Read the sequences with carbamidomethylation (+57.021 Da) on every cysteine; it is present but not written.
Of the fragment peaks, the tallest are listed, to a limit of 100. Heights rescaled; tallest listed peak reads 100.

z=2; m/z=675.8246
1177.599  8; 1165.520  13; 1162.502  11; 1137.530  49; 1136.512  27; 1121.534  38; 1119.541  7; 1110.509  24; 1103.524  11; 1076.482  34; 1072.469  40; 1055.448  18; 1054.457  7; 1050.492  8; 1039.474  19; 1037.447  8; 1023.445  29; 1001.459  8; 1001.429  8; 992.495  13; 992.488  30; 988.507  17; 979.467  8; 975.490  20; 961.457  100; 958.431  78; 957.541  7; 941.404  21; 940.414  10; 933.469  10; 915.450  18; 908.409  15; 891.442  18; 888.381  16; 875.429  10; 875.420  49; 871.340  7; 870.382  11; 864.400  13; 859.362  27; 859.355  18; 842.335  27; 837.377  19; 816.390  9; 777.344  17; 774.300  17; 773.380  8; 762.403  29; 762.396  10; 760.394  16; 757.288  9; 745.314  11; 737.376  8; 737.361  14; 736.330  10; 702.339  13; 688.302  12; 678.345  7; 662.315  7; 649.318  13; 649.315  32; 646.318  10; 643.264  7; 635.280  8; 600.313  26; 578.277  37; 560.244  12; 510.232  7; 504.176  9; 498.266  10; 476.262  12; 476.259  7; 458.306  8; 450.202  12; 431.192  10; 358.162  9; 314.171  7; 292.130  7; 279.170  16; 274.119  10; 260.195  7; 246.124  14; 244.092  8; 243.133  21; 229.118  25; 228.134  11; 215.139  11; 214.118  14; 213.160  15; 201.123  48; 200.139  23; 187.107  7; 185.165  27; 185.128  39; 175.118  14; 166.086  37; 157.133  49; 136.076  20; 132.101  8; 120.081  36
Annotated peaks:
  120.081 F immonium
  157.133 a2
  166.086 y1
  185.128 b2
  279.170 y2
  431.192 b4
  504.176 int(MDEQ)
  560.244 b5
  646.318 y6-NH3
  688.302 b6
  745.314 b7
  842.335 b8-NH3
  859.362 b8
  940.414 b9-H2O
  941.404 b9-NH3
  958.431 b9
  1054.457 b10-H2O
  1055.448 b10-NH3
  1072.469 b10
What it could be: {"AIMDEQGNVNIF": 0.99}
Molecular formula: C58H91N15O20S | Calculated monoisotopic mass: 1349.6286 Da | Error: +4.5 ppm | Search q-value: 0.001 | Source protein: Pyrophosphate--fructose 6-phosphate 1-phosphotransferase (pfp, A0A857A9N8) | Position in protein: 253-264 | Taxon: Schaalia odontolytica

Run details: The specimen is from Schaalia odontolytica. The protease used was trypsin. Note that the instrument was Orbitrap Fusion.